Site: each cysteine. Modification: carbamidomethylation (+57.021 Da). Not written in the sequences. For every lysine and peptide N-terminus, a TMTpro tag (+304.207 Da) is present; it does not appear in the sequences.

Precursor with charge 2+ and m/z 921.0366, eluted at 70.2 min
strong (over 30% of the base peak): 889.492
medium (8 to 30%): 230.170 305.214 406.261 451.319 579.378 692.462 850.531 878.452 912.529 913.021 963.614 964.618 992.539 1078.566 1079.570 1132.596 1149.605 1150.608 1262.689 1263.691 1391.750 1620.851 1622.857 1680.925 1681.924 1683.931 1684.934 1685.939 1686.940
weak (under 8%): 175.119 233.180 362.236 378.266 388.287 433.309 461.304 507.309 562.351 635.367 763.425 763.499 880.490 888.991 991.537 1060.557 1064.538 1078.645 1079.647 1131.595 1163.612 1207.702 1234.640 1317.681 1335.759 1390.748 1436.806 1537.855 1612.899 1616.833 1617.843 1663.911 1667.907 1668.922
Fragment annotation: intact tag 305.214; a1 378.266; b1 406.261; y1-H2O 433.309; y1 451.319; b2 507.309; y2-NH3 562.351; y2 579.378; b3 635.367; y3 692.462; b4 763.425; y4 763.499; y5 850.531; b5 878.452; p-NH3^2+ 912.529; y6 963.614; y6 iso1 964.618; b6 991.537; b7-H2O 1060.557; b7 1078.566; y7 1078.645; b7 iso1 1079.570; b8-H2O 1131.595; b8 1149.605; b9 1262.689; b10 1390.748
Sequence: TTQQDLSALQK
Conf.: 0.99
Formula: C67[13C]14H139N17[15N]4O26
Monoisotopic mass: 1840.0551 Da
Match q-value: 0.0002
From protein: Microtubule-actin cross-linking factor 1, isoforms 1/2/3/4/5 (MACF1, Q9UPN3)
Neutral mass: 1840.059 Da
Order not shown by the fragments: none

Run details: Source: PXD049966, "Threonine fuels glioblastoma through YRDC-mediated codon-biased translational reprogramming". The sample is from Homo sapiens. Proteolytic enzyme: trypsin. The peptide ions were fragmented by HCD; the mass spectrometer was Orbitrap Fusion Lumos.